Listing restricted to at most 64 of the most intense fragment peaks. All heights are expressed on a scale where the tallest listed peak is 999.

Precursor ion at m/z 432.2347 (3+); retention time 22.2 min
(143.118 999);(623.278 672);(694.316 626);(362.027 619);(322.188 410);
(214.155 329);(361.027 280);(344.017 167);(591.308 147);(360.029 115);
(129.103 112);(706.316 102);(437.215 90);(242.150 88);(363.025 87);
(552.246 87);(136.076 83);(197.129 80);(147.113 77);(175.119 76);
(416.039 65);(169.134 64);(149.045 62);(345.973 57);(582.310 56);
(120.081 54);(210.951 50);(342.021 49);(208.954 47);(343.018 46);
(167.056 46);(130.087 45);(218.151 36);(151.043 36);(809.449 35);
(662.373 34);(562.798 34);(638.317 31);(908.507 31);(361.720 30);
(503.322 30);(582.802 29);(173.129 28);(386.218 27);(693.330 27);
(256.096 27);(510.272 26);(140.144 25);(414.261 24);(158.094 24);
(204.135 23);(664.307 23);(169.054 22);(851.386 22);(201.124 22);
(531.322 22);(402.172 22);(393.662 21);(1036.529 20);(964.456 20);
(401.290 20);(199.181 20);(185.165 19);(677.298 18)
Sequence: IGSEVFH(+57.02)HLAK
Posterior probability: 40%
Also possible: IGSEVFHH(+57.02)LAK, probability 35%
The doubt is over which residue is modified.
Neutral mass: 1293.682 Da
Annotation for the leading candidate: 147.113 = y1, 218.151 = y2, 662.373 = y5, 809.449 = y6, 908.507 = y7, 562.798 = y9++, 591.308 = y10++, 964.456 = b8, 129.103 = y1-H2O, 130.087 = y1-NH3, 201.124 = y2-NH3, 510.272 = y8-H2O++, 582.310 = y10-H2O++, 582.802 = y10-NH3++, 143.118 = a2, 322.188 = int HLA, 120.081 = imm. F

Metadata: For digestion, trypsin was used. The measurements used LTQ Orbitrap Elite as the mass spectrometer and HCD for fragmentation.